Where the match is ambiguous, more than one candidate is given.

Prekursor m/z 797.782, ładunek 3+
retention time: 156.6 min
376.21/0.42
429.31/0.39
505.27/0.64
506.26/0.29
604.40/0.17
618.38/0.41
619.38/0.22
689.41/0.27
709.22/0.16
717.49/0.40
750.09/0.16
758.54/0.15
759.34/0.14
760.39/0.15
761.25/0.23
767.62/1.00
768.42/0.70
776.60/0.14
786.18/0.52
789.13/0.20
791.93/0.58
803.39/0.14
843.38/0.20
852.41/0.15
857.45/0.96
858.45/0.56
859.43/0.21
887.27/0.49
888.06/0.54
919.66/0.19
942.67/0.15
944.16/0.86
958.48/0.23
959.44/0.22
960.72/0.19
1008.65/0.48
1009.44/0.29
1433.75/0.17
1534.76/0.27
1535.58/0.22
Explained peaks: y(1) 376.21, y(6)++ 429.31, y(2) 505.27, y(2) iso1 506.26, y(3) 618.38, y(4) 689.41, b(13)-H2O++ 758.54, y(5) 760.39, b(13)++ 767.62, b(5) 803.39, y(6) 857.45, y(6) iso1 858.45, b(16)++ 887.27, y(7) 958.48
Matches:
1. (tmt)-LLLFSDGNSQGATPAAIEK(tmt) isolated at M+1 (confidence 90%)
Calculated mass: 2389.3259 Da | Backbone bonds with an ion: 8 of 18 | Order taken from the database: L1-S5, D6-A12

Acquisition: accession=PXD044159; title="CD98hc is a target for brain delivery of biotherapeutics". The biological source of the sample is Homo sapiens. Proteolysis was carried out with trypsin. Which instrument and fragmentation? Orbitrap Fusion and CID. Low-resolution MS/MS; allow 0.5 m/z on fragment masses.